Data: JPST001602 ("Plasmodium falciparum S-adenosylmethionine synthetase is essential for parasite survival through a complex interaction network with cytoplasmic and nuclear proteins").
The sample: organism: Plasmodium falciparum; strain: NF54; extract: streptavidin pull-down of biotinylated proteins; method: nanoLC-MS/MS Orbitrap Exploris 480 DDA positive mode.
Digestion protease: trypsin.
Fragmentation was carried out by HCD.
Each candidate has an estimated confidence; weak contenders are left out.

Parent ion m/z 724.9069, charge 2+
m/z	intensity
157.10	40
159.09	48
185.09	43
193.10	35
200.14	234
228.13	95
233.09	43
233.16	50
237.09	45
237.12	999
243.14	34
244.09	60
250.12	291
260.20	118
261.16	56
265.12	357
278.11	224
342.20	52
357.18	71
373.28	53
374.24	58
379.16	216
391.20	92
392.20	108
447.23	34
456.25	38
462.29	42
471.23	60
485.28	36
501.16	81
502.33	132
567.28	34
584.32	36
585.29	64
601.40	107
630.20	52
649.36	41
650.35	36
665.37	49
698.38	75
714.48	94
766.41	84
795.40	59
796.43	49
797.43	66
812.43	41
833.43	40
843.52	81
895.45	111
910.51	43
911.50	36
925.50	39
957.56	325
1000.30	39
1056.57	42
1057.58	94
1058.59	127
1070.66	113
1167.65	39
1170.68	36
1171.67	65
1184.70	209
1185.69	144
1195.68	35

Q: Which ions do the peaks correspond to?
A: 260.20 y2 +LK | 373.28 y3 +I | 502.33 y4 +E | 601.40 y5 +V | 714.48 y6 +I | 843.52 y7 +E | 957.56 y8 +N | 1070.66 y9 +I | 1184.70 y10 +N | 265.12 b2 +TY | 379.16 b3 +N | 1167.65 y10-NH3 | 665.37 y11-H2O++ | 237.12 a2 | 200.14 int(NI-CO) | 228.13 int(NI) | 243.14 int(EI) | 244.09 int(NE) | 250.12 int(YN-CO) | 278.11 int(YN) | 342.20 int(EIV) | 357.18 int(INE) | 391.20 int(YNI) | 456.25 int(NEIV)

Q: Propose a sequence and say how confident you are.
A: TYNINEIVEILK (very high, 99%)

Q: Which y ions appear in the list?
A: y2, y3, y4, y5, y6, y7, y8, y9 and y10.